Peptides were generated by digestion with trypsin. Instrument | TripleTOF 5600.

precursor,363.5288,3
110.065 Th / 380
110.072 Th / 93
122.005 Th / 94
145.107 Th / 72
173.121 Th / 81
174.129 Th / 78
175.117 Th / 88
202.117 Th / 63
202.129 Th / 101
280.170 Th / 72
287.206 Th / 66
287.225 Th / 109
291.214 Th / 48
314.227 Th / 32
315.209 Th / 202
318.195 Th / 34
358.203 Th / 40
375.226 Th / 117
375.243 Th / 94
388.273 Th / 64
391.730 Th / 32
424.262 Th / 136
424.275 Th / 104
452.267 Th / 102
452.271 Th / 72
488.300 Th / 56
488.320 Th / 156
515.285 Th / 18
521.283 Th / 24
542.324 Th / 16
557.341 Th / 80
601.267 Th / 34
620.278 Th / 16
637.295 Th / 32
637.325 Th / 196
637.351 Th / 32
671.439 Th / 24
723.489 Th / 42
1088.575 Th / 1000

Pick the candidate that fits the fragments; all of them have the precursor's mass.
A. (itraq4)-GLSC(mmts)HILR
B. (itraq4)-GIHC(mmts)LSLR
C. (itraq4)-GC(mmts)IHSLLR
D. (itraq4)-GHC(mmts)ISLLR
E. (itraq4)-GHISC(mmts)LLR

B, that is, (itraq4)-GIHC(mmts)LSLR.

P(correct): 0.98
Labelled peaks: 110.07: H immonium | 145.11: whole tag | 175.12: y1 | 202.13: b1 | 287.23: a2 | 315.21: b2 | 358.20: y3-NH3 | 375.23: y3 | 424.28: a3 | 452.27: b3 | 488.32: y4 | 601.27: b4 | 620.28: y5-NH3 | 637.33: y5 | 1088.58: precursor